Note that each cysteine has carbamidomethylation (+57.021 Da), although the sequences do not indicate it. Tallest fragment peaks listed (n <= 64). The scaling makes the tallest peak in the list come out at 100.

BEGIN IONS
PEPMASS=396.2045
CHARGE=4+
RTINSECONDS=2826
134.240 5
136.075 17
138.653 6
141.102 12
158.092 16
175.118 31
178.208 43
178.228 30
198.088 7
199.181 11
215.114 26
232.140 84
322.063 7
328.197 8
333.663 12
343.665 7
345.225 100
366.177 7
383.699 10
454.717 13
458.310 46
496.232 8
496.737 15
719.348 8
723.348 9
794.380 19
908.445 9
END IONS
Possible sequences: {"K(gg)DLHDANTDLIGR": 0.99}
Modified residues: a diglycine remnant of ubiquitin on K1
Calculated monoisotopic mass: 1580.7907 Da
Cleavages seen: 7 of 12
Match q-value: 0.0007
Protein match: Monocarboxylate transporter 1 (SLC16A1, P53985)
Protein's organism: Homo sapiens
Order not shown by the fragments: K1-D5, T8-D9
Interpreted peaks: 175.118 = y1, 232.140 = y2, 345.225 = y3, 458.310 = y4, 723.348 = b5, 794.380 = b6, 454.717 = b7^2, 158.092 = y1-NH3, 215.114 = y2-NH3, 328.197 = y3-NH3, 496.232 = b8-H2O^2, 366.177 = int DLH

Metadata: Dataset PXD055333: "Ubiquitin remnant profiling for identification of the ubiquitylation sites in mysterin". The sample is from Homo sapiens. Experimental condition: strain: HEK293T; material: cells; genotype: mysterin RING finger and RZ finger mutant (H4014N/H4509A) overexpression; extract: K-ε-GG ubiquitin remnant peptide enrichment. The protease used was trypsin. Fragmentation by HCD; spectra measured on Orbitrap Fusion Lumos.